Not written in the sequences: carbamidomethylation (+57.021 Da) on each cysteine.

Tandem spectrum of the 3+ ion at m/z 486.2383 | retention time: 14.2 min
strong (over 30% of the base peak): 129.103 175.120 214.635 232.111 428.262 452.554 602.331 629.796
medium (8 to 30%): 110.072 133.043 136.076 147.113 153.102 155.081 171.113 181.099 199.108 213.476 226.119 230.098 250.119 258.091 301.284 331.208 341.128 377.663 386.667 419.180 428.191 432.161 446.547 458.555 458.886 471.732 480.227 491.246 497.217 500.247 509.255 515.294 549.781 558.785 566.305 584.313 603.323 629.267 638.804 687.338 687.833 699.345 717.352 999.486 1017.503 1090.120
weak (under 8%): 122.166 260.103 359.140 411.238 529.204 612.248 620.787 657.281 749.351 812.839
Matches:
  TPCVGD(-h2o)KDSSPGVR: 65%
  TPCVGDKD(-h2o)SSPGVR: 15%
  TPCVGDKDS(-h2o)SPGVR: 5%
Protein: Aggrecan core protein (ACAN, P16112)
Protein positions: 543-556
Taxon: Homo sapiens
Peak identities (best match): 133.043 imm. C(cam), 155.081 internal-PG, 171.113 a(2), 175.120 y(1), 181.099 b(2)-H2O, 199.108 b(2), 214.635 y(4)++, 226.119 internal-D(-h2o)K, 230.098 internal-PC-CO, 258.091 internal-PC, 331.208 y(3), 341.128 b(3)-H2O, 359.140 b(3), 411.238 y(4)-NH3, 419.180 b(8)-H2O++, 428.191 b(8)++, 428.262 y(4), 452.554 y(13)+++, 471.732 y(9)++, 480.227 precursor-H2O+++, 491.246 y(10)-H2O++, 497.217 b(5)-H2O, 500.247 y(10)++, 515.294 y(5), 549.781 y(11)++, 584.313 y(6)-H2O, 602.331 y(6), 612.248 b(6), 620.787 y(12)-H2O++, 629.796 y(12)++, 699.345 y(7)-H2O, 717.352 y(7), 999.486 y(10)

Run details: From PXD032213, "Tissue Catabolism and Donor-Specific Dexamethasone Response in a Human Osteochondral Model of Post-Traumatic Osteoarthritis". The sample comes from Homo sapiens. Conditions of this sample: material: articular cartilage; clinical group: normal (Collins grade 0-1); treatment: no treatment; time: 21 days culture; medium: low-glucose phenol red-free DMEM. Protein digestion was performed with trypsin. Fragmentation was carried out by HCD, with Q Exactive HF-X as the instrument.